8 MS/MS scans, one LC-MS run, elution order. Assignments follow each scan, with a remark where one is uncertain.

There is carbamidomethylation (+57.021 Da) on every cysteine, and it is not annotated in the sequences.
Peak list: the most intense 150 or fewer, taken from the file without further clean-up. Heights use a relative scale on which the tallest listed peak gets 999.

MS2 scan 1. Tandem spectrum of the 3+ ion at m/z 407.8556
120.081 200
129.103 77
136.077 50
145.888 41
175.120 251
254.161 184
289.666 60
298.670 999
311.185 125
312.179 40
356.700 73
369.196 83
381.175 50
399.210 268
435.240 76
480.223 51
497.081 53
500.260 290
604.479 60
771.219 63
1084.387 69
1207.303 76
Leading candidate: RPGFS[+79.9663]PTSHR
How sure: secure, 98%
Calculated monoisotopic mass: 1220.5452 Da
Neutral mass: 1220.545 Da
Fragment matches:
175.12: y1
312.18: y2
399.21: y3
500.26: y4
254.16: b2
311.19: b3
120.08: Imm-F

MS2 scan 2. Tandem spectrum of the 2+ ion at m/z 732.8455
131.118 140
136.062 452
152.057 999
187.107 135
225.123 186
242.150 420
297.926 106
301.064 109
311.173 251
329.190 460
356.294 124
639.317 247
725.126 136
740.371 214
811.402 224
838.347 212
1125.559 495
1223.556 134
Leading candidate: LQSVQATGPSS[+79.9663]PGR
How sure: favoured, 75%
Not ruled out: LQSVQATGPS[+79.9663]SPGR, outside chance, 15%
Positional isomers that this scan does not fully resolve.
Neutral mass: 1463.676 Da
Fragment matches (first sequence):
329.19: y3
838.35: y8
1223.56: y12
242.15: b2
639.32: y7-H3PO4
740.37: y8-H3PO4
811.40: y9-H3PO4
1125.56: y12-H3PO4
225.12: b2-NH3
311.17: b3-H2O
187.11: int. SV

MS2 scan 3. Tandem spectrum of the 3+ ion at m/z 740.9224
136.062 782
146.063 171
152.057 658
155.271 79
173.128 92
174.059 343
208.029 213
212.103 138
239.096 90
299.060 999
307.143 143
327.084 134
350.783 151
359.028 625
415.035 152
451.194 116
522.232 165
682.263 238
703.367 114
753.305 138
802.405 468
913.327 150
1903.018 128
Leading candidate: [+42.0106]-MDPNCSCEAGGSCACAGSCK
How sure: probable, 90%
Calculated monoisotopic mass: 2219.7469 Da
Neutral mass: 2219.745 Da
Fragment matches:
307.14: y2
451.19: y4
522.23: y5
682.26: y6
753.31: y7
913.33: y8
174.06: b1
146.06: a1

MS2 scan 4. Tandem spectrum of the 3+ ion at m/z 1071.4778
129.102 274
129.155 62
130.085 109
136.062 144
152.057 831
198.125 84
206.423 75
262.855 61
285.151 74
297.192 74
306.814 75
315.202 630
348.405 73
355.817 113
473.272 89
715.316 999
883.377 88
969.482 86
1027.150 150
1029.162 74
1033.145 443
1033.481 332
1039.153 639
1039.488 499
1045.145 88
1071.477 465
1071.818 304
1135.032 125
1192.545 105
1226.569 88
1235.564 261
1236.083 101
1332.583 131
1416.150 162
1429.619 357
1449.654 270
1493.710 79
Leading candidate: KS[+79.9663]SFNVSDVARPEAAGSPPEEGGCTEGTPAK
How sure: outside chance, 30%
Not ruled out: KSS[+79.9663]FNVSDVARPEAAGSPPEEGGCTEGTPAK, outside chance, 20%; anything else, uncertain, 50%
Positional isomers that this scan does not fully resolve.
Neutral mass: 3211.412 Da
Fragment matches (first sequence):
315.20: y3
473.27: y5
1332.58: y13
1429.62: y14
715.32: y14^2
1235.56: y25^2
129.10: y1-H2O
130.09: y1-NH3
297.19: y3-H2O
1226.57: y25-H2O^2
198.13: b2-H3PO4
285.15: b3-H3PO4
1071.48: prec^3
1071.82: prec^3 M+1

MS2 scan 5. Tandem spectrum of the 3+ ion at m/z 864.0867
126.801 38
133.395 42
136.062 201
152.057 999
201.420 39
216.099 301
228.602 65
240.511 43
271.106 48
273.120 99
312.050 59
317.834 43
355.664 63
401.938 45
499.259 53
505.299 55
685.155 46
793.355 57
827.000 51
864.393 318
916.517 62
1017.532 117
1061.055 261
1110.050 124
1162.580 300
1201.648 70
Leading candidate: NTGVSPASRPS[+79.9663]PGTPTSPSNLTSGLK
How sure: uncertain, 45%
Not ruled out: NTGVSPASRPSPGT[+79.9663]PTSPSNLTSGLK, outside chance, 25%; NTGVSPAS[+79.9663]RPSPGTPTSPSNLTSGLK, outside chance, 10%; NTGVS[+79.9663]PASRPSPGTPTSPSNLTSGLK, outside chance, 5%; anything else, outside chance, 15%
Positional isomers that this scan does not fully resolve.
Neutral mass: 2589.238 Da
Fragment matches (first sequence):
505.30: y5
916.52: y9
1201.65: y12
1110.05: y22^2
216.10: b2
273.12: b3
1017.53: y21-H3PO4^2
1061.06: y22-H3PO4^2

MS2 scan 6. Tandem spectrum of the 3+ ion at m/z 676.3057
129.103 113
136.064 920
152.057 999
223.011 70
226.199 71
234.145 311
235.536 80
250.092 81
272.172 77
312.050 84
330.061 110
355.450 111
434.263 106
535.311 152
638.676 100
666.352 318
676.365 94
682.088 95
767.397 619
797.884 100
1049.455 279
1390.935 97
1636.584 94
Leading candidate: KETSFGS[+79.9663]SENITMTSLSK
How sure: outside chance, 25%
Not ruled out: KETSFGSS[+79.9663]ENITMTSLSK, outside chance, 25%; KETS[+79.9663]FGSSENITMTSLSK, outside chance, 25%; KET[+79.9663]SFGSSENITMTSLSK, outside chance, 15%
Positional isomers that this scan does not fully resolve.
Neutral mass: 2025.895 Da
Fragment matches (first sequence):
234.15: y2
434.26: y4
535.31: y5
666.35: y6
767.40: y7
129.10: y1-H2O
1049.46: b10-H3PO4

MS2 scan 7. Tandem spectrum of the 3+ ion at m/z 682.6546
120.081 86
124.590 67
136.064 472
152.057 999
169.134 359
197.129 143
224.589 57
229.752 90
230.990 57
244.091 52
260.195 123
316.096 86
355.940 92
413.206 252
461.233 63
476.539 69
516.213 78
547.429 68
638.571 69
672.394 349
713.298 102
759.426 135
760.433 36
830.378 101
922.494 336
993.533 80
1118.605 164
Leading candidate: S[+79.9663]LSMDSQVPVYSPSIDLK
How sure: uncertain, 60%
Not ruled out: SLS[+79.9663]MDSQVPVYSPSIDLK, outside chance, 25%; SLSMDS[+79.9663]QVPVYSPSIDLK, outside chance, 5%
Positional isomers that this scan does not fully resolve.
Neutral mass: 2044.942 Da
Fragment matches (first sequence):
260.20: y2
672.39: y6
759.43: y7
922.49: y8
1118.61: y10
516.21: b5-H3PO4
830.38: b8-H3PO4
413.21: int. PSID
760.43: y7 M+1

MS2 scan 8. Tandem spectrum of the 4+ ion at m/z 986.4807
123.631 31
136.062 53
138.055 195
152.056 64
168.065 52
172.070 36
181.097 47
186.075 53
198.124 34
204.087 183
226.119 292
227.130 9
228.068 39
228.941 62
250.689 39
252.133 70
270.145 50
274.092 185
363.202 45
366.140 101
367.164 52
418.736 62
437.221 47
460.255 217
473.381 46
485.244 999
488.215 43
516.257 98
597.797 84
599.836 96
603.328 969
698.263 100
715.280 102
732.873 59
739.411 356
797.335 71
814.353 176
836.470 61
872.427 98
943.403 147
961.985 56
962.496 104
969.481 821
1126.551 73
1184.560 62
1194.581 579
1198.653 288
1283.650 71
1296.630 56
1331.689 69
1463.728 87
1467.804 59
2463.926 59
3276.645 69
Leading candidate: QQEEEAVELQPPPPAPLS[+79.9663]PPPPAPTAPQPPGDPLMSR
How sure: probable, 90%
Calculated monoisotopic mass: 3941.8911 Da
Neutral mass: 3941.894 Da
Fragment matches:
603.33: y5
872.43: y8
969.48: y9
485.24: y9^2
1194.58: y11
597.80: y11^2
1463.73: y14
961.99: y19^2
715.28: b6
814.35: b7
943.40: b8
1184.56: b10
698.26: b6-NH3
797.34: b7-NH3
198.12: int. QP-CO
226.12: int. QP
252.13: int. PPG
270.15: int. APT
363.20: int. PPPA
460.26: int. PPPPA

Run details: Sample origin: Homo sapiens. Recorded for this sample: strain: Nalm-6; material: leukaemia cells isolated from co-culture; health: acute lymphoblastic leukaemia; medium: RPMI 1640 with 10% FBS; extract: phosphopeptides (TiO2 enrichment). The proteins were cleaved with trypsin. Acquisition was done on Q Exactive.